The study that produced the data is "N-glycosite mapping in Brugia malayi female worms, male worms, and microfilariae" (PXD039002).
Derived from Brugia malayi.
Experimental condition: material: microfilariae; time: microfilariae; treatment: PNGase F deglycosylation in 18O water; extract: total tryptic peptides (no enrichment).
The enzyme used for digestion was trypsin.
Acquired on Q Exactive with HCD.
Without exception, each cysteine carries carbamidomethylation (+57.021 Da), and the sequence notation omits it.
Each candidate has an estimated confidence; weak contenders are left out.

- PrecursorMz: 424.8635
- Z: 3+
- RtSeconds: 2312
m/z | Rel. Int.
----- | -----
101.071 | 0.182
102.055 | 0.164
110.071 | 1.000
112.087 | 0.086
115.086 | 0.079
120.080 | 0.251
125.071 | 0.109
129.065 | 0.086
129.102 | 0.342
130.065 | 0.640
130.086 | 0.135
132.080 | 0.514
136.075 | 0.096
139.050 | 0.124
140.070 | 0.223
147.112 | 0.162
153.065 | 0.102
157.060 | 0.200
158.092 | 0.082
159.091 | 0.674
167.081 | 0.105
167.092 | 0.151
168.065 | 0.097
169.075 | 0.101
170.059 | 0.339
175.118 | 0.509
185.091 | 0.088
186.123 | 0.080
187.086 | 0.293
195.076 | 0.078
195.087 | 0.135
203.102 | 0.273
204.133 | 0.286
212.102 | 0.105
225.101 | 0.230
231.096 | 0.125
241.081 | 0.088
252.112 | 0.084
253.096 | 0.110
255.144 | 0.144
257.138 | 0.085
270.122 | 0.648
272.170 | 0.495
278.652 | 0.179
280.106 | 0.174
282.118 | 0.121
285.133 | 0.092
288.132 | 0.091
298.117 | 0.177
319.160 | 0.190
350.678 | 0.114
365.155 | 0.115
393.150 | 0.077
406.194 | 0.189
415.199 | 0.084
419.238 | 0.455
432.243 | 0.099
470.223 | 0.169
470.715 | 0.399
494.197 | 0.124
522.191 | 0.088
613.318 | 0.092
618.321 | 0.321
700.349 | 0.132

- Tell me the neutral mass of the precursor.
  A neutral mass of 1271.569 Da follows from (m/z − 1.00728) × 3.

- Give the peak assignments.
  110.071	H immonium
159.091	W immonium
175.118	y1
272.170	y2
419.238	y3
470.715	y8-NH3++
120.080	F immonium
406.194	y7-H2O++
101.071	Q immonium
278.652	y4++
298.117	b2-H2O
470.223	y8-H2O++
102.055	a1
167.092	GH-CO internal
255.144	y2-NH3
195.087	GH internal
700.349	y6
282.118	SGH internal
350.678	y6++
613.318	y5
285.133	HF internal
288.132	a2
112.087	R-NH3 immonium
257.138	HF-CO internal
415.199	y7++
158.092	y1-NH3

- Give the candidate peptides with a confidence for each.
  EWQESGHFPR (0.99)

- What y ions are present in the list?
  y1, y2, y3, y4, y5, y6 and y7.

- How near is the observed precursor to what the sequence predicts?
  m/z calculated: 424.8634. Resulting error: +0.3 ppm.

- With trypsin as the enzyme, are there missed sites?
  No missed cleavages.